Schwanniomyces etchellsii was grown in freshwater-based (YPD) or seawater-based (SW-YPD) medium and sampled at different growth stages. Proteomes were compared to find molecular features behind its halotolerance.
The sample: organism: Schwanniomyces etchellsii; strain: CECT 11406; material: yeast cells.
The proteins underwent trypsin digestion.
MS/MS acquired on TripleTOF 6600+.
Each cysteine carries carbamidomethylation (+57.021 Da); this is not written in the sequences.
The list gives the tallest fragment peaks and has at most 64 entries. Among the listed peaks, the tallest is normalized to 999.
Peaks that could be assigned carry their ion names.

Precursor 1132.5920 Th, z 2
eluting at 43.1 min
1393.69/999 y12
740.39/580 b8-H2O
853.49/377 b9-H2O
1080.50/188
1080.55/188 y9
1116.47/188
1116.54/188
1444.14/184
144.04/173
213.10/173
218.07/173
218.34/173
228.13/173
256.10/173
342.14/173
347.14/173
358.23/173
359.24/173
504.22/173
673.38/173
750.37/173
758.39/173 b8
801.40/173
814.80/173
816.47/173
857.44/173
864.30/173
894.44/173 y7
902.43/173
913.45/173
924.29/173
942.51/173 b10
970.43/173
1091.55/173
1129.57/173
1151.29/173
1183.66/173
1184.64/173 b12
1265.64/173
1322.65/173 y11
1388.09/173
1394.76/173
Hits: {"AVTASQVTIAEIVSNLYEEAR": "90%"}
Modifications: none | Formula: C98H162N26O35 | Calculated mass: 2263.1696 Da | Mass error: -0.1 ppm | Intensity explained: 34% | Cleavages seen: 5 of 20 | Measured neutral mass: 2263.169 Da | Residues whose order the peaks leave open: A1-T8, E11-I12, V13-S14, N15-R21